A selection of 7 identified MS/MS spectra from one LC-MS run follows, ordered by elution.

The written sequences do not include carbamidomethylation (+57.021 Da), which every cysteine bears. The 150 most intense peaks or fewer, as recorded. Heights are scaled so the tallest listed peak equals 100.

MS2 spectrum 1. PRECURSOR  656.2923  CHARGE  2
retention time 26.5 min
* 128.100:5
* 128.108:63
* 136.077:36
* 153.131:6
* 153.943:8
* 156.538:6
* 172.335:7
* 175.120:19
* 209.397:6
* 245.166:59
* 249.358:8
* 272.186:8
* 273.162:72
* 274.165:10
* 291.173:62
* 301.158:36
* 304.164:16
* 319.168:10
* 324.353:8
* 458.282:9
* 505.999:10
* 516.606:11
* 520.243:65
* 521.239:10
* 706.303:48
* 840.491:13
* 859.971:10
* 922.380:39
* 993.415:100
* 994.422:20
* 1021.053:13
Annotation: 175.120 y1 +R, 304.164 y2 +E, 520.243 y4 +SE, 706.303 y6 +AD, 922.380 y8 +TD, 993.415 y9 +A, 319.168 b2 +(ac)-LY, 301.158 b2-H2O, 128.108 a1, 291.173 a2, 136.077 immonium Y, 994.422 y9 isotope
Best match: (ac)-LYATDADSEER
Probability correct: 99%
Observed mass: 1310.570 Da

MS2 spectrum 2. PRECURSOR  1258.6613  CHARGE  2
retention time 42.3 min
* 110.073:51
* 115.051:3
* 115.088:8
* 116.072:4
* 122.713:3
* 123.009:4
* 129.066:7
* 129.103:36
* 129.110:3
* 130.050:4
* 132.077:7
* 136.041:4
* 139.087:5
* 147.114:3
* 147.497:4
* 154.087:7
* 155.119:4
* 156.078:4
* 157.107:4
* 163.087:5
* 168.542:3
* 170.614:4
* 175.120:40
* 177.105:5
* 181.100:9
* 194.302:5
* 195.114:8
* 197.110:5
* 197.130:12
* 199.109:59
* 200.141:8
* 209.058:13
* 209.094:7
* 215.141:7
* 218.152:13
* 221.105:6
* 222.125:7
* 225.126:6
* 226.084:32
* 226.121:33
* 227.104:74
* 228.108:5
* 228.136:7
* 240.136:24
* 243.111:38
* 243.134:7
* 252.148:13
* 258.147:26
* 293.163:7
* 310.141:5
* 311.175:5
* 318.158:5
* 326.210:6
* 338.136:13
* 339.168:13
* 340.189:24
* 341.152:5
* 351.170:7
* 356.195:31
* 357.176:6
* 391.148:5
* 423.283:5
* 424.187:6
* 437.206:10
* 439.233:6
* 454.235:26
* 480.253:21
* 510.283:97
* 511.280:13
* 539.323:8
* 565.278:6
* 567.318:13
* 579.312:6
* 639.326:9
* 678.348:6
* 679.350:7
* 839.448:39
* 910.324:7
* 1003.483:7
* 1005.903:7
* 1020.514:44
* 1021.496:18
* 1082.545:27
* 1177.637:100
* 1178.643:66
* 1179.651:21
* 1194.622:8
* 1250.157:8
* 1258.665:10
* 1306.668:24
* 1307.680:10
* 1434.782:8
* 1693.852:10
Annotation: 175.120 y1 +R, 510.283 y4 +PTH, 639.326 y5 +E, 839.448 y7 +SI, 1177.637 y10 +PQI, 1434.782 y12 +KE, 1194.622 y20++, 258.147 b2 +KE, 1082.545 b9, 240.136 b2-H2O, 579.312 b5-H2O, 1250.157 precursor-NH3++, 1258.665 precursor++, 340.189 int. PEI, 454.235 int. PEIN, 539.323 int. PQISI, 567.318 int. PEINI, 110.073 immonium H, 1178.643 y10 isotope, 1179.651 y10 2nd isotope
Best match: KEPEINIEEKEPQISIEPTHR
Probability correct: 90%
Observed mass: 2515.308 Da

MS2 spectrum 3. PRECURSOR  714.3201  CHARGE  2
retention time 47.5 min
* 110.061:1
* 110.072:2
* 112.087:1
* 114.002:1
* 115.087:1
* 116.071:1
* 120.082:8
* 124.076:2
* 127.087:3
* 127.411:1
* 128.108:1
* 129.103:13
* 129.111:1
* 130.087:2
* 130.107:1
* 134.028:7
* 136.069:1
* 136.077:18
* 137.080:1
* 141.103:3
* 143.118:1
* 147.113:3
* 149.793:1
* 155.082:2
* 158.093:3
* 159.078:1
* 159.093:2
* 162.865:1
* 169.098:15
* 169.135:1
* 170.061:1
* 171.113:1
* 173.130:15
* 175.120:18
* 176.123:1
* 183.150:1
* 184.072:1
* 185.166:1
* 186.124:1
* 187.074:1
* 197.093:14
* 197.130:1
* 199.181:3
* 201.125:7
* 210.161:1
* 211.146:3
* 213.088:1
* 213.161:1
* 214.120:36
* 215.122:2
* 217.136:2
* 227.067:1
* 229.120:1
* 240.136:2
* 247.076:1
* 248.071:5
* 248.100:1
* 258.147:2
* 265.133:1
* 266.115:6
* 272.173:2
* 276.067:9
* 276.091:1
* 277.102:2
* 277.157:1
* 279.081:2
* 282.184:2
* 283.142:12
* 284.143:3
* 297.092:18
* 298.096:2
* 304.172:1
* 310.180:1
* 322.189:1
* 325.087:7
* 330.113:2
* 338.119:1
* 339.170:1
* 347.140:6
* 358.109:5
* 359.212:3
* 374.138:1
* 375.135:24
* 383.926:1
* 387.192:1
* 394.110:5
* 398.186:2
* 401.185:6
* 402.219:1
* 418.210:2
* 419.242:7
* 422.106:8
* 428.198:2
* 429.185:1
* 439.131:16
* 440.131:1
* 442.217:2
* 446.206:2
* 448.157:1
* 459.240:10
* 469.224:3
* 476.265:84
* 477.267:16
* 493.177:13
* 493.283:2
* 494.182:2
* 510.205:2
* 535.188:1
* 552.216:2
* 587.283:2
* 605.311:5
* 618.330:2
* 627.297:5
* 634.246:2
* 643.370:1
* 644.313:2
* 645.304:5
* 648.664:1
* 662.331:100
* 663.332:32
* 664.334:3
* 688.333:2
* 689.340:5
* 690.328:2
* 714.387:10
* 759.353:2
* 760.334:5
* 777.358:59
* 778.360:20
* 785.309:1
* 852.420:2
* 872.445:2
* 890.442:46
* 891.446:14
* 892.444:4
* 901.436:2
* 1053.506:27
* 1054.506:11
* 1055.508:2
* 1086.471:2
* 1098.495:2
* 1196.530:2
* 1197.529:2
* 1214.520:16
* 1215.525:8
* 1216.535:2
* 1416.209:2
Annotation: 175.120 y1 +R, 322.189 y2 +F, 419.242 y3 +P, 476.265 y4 +G, 605.311 y5 +E, 662.331 y6 +G, 777.358 y7 +D, 890.442 y8 +L, 1053.506 y9 +Y, 375.135 b3 +VN(deam)C, 158.093 y1-NH3, 402.219 y3-NH3, 459.240 y4-NH3, 644.313 y6-H2O, 645.304 y6-NH3, 759.353 y7-H2O, 760.334 y7-NH3, 197.093 b2-H2O, 358.109 b3-NH3, 347.140 a3, 127.087 int. GP-CO, 155.082 int. GP, 159.078 int. GE-CO, 187.074 int. GE, 201.125 int. LD-CO, 229.120 int. LD, 248.071 int. N(deam)C-CO, 276.067 int. N(deam)C, 277.157 int. YL, 439.131 int. N(deam)CY, 552.216 int. N(deam)CYL, 112.087 immonium R-NH3, 120.082 immonium F, 136.077 immonium Y, 137.080 immonium Y isotope, 176.123 y1 isotope, 440.131 int. N(deam)CY isotope, 477.267 y4 isotope, 663.332 y6 isotope, 664.334 y6 2nd isotope, 778.360 y7 isotope, 891.446 y8 isotope, 892.444 y8 2nd isotope, 1054.506 y9 isotope, 1055.508 y9 2nd isotope
Best match: VN(deam)CYLDGEGPFR
Probability correct: 99%
Observed mass: 1426.626 Da

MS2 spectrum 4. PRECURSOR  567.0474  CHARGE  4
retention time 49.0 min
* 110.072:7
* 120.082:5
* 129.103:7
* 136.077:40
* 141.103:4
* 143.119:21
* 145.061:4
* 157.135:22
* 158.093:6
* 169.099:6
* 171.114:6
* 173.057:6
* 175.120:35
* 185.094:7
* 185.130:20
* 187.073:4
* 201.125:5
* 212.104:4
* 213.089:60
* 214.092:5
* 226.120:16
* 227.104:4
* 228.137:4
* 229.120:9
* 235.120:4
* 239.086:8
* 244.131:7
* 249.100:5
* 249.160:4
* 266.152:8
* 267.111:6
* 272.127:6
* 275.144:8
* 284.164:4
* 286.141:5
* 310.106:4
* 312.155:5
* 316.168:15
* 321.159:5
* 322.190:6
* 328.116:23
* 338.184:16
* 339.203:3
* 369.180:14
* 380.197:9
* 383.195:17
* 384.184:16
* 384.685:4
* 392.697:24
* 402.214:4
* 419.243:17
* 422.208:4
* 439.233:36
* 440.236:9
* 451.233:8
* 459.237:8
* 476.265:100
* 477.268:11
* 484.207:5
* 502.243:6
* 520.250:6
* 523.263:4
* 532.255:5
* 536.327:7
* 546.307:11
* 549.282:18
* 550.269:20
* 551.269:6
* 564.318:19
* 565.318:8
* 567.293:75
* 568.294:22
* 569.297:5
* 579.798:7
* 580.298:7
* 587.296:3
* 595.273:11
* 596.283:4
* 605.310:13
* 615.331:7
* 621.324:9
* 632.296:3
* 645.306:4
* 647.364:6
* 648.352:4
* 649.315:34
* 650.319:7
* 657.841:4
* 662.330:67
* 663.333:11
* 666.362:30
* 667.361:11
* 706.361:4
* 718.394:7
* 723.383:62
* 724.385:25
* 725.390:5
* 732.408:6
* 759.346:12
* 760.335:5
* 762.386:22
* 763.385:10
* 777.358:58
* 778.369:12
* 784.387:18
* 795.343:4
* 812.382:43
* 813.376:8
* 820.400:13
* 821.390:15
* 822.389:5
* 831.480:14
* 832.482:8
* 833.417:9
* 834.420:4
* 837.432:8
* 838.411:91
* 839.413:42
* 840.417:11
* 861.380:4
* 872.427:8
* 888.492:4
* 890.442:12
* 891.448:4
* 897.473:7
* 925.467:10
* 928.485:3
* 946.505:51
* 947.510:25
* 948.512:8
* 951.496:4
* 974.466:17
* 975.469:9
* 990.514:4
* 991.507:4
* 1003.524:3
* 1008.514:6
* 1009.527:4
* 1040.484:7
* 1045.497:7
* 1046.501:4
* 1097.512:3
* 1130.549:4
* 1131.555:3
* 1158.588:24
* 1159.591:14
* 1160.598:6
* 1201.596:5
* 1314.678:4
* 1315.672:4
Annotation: 175.120 y1 +R, 338.184 y2 +Y, 439.233 y3 +T, 666.362 y5 +VQ, 723.383 y6 +G, 838.411 y7 +N(deam), 951.496 y8 +I, 1008.514 y9 +G, 185.130 b2 +LA, 564.318 b5 +IEH, 732.408 b7 +PA, 831.480 b8 +V, 946.505 b9 +D, 1158.588 b11 +PD, 579.798 b11++, 1314.678 b13 +VG, 657.841 b13++, 158.093 y1-NH3, 321.159 y2-NH3, 422.208 y3-NH3, 549.282 y4-H2O, 550.269 y4-NH3, 275.144 y4-H2O++, 648.352 y5-H2O, 706.361 y6-NH3, 820.400 y7-H2O, 821.390 y7-NH3, 990.514 y9-H2O, 546.307 b5-H2O, 157.135 a2, 272.127 int. DVG, 286.141 int. AVD, 312.155 int. VDP, 328.116 int. DPD, 369.180 int. PDVG, 380.197 int. IEH, 383.195 int. PAVD, 451.233 int. AIEH, 595.273 int. PAVDPD, 110.072 immonium H, 136.077 immonium Y, 440.236 y3 isotope, 551.269 y4-NH3 isotope, 565.318 b5 isotope, 580.298 b11++ isotope, 667.361 y5 isotope, 724.385 y6 isotope, 725.390 y6 2nd isotope, 822.389 y7-NH3 isotope, 832.482 b8 isotope, 839.413 y7 isotope, 840.417 y7 2nd isotope, 947.510 b9 isotope, 948.512 b9 2nd isotope, 1159.591 b11 isotope, 1160.598 b11 2nd isotope, 1315.672 b13 isotope
Best match: LAIEHPAVDPDVGIN(deam)GVQTYR
Probability correct: 99%
Observed mass: 2264.160 Da

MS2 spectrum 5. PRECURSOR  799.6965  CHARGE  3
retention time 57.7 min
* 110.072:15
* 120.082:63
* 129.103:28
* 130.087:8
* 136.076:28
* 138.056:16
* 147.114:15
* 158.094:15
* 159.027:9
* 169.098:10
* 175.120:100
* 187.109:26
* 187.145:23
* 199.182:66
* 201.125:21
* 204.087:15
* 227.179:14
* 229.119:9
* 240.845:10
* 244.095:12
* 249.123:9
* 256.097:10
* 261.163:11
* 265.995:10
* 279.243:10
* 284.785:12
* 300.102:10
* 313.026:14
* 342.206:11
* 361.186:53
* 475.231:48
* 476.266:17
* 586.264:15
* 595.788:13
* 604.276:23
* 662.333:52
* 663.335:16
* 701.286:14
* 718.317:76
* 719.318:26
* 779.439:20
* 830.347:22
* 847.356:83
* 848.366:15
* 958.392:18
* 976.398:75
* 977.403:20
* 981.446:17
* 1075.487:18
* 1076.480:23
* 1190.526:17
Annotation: 175.120 y1 +R, 361.186 y3 +GE, 475.231 y4 +N, 604.276 y5 +E, 718.317 y6 +N, 847.356 y7 +E, 976.398 y8 +E, 1075.487 y9 +V, 227.179 b2 +LL, 342.206 b3 +D, 158.094 y1-NH3, 586.264 y5-H2O, 701.286 y6-NH3, 958.392 y8-H2O, 199.182 a2, 201.125 int. LD-CO, 229.119 int. LD, 244.095 int. EN, 249.123 int. FT, 110.072 immonium H, 120.082 immonium F, 136.076 immonium Y, 719.318 y6 isotope, 848.366 y7 isotope, 977.403 y8 isotope
Best match: LLDYHGM(ox)FTLDVEENENGER
Probability correct: 90%
Observed mass: 2396.068 Da

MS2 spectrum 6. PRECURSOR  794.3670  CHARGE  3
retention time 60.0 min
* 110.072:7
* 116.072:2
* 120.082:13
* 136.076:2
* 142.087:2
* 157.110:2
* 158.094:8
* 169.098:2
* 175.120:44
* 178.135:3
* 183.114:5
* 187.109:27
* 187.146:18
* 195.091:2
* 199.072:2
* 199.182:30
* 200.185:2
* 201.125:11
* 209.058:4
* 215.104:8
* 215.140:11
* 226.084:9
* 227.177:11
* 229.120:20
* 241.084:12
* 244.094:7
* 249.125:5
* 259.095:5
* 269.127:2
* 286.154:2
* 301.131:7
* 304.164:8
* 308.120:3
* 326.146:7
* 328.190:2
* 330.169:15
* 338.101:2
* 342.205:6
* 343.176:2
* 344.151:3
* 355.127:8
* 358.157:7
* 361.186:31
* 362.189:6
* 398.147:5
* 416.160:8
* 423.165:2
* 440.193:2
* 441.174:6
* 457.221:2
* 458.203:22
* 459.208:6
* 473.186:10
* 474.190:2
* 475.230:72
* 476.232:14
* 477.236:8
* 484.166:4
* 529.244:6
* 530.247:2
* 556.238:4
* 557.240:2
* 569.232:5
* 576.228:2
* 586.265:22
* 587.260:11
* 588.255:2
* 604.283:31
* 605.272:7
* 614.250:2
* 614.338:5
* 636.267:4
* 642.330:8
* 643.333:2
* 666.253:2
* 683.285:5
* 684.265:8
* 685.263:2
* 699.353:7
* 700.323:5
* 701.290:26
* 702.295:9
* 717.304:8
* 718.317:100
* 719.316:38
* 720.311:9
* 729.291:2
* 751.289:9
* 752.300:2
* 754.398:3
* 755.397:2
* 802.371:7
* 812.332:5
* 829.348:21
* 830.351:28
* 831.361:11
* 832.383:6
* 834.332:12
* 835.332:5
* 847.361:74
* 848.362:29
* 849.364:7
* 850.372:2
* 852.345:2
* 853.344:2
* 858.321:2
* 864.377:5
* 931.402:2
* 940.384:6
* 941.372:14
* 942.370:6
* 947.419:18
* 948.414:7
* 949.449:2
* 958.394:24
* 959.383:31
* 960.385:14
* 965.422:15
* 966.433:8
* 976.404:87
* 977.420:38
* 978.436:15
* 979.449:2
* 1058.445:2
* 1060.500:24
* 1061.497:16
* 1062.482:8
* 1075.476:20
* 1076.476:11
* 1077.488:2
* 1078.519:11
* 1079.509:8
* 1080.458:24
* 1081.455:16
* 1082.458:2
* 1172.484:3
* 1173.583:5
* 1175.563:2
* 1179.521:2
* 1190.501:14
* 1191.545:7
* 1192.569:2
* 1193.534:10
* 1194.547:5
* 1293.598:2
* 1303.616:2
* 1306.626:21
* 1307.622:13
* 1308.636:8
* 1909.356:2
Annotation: 175.120 y1 +R, 304.164 y2 +E, 361.186 y3 +G, 475.230 y4 +N, 718.317 y6 +NE, 847.361 y7 +E, 976.404 y8 +E, 1075.476 y9 +V, 1190.501 y10 +D, 227.177 b2 +LL, 342.205 b3 +D, 642.330 b5 +YH, 699.353 b6 +G, 1078.519 b9 +MFT, 1306.626 b11 +LD, 157.110 y1-H2O, 158.094 y1-NH3, 286.154 y2-H2O, 343.176 y3-H2O, 457.221 y4-H2O, 458.203 y4-NH3, 586.265 y5-H2O, 701.290 y6-NH3, 829.348 y7-H2O, 958.394 y8-H2O, 959.383 y8-NH3, 1058.445 y9-NH3, 1172.484 y10-H2O, 1060.500 b9-H2O, 1173.583 b10-H2O, 199.182 a2, 614.338 a5, 187.109 int. DV-CO, 187.146 int. TL-CO, 195.091 int. HG, 201.125 int. LD-CO, 215.104 int. DV, 215.140 int. TL, 226.084 int. EN-H2O, 229.120 int. LD, 241.084 int. EE-H2O, 244.094 int. EN, 249.125 int. FT, 259.095 int. EE, 301.131 int. YH, 328.190 int. LDV, 330.169 int. TLD, 358.157 int. YHG, 416.160 int. DYH, 477.236 int. FTLD, 529.244 int. LDYH, 110.072 immonium H, 120.082 immonium F, 136.076 immonium Y, 200.185 a2 isotope, 362.189 y3 isotope, 459.208 y4-NH3 isotope, 476.232 y4 isotope, 530.247 int. LDYH isotope, 643.333 b5 isotope, 702.295 y6-NH3 isotope, 719.316 y6 isotope, 848.362 y7 isotope, 849.364 y7 2nd isotope, 850.372 y7 3rd isotope, 960.385 y8-NH3 isotope, 1061.497 b9-H2O isotope, 1076.476 y9 isotope, 1077.488 y9 2nd isotope, 1307.622 b11 isotope, 1308.636 b11 2nd isotope
Best match: LLDYHGMFTLDVEENENGER
Probability correct: 99%
Observed mass: 2380.079 Da

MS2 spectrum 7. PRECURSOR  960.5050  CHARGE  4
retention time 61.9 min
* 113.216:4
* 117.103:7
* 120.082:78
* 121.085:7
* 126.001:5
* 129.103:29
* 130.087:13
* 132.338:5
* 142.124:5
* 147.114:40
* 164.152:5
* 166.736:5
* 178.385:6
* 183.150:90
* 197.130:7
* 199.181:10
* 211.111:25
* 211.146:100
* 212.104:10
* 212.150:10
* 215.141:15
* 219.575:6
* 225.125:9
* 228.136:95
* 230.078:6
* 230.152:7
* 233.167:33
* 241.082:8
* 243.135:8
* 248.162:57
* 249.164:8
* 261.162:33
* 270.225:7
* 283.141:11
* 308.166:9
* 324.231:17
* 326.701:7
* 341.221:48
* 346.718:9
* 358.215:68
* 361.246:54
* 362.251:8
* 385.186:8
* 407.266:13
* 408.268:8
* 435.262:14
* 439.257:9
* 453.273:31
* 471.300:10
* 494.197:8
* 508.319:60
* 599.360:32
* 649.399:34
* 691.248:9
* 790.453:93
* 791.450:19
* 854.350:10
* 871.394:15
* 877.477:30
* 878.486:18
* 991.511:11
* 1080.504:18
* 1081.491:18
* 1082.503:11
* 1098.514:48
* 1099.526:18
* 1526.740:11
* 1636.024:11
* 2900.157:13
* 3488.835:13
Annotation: 147.114 y1 +K, 248.162 y2 +T, 361.246 y3 +L, 508.319 y4 +F, 790.453 y7 +PNA, 877.477 y8 +S, 228.136 b2 +VQ, 341.221 b3 +L, 1098.514 b10, 129.103 y1-H2O, 130.087 y1-NH3, 230.152 y2-H2O, 211.111 b2-NH3, 1080.504 b10-H2O, 1081.491 b10-NH3, 183.150 int. PI-CO, 197.130 int. LT-H2O, 211.146 int. PI, 212.104 int. PN, 215.141 int. LT, 225.125 int. IE-H2O, 230.078 int. DN, 233.167 int. IF-CO, 243.135 int. IE, 261.162 int. IF, 283.141 int. NAP, 324.231 int. PLI, 358.215 int. PIF, 453.273 int. PLIE, 471.300 int. PIFL, 599.360 int. PIFLQ, 120.082 immonium F, 121.085 immonium F isotope, 212.150 int. PI isotope, 249.164 y2 isotope, 362.251 y3 isotope, 791.450 y7 isotope, 878.486 y8 isotope, 1082.503 b10-NH3 isotope, 1099.526 b10 isotope
Best match: VQLLDDNDNAPIFLQPLIELTIEENNSPNAFLTK
Probability correct: 90%
Observed mass: 3837.991 Da

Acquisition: In terms of species, the sample is from Homo sapiens. Proteolysis: trypsin. The fragmentation method was HCD.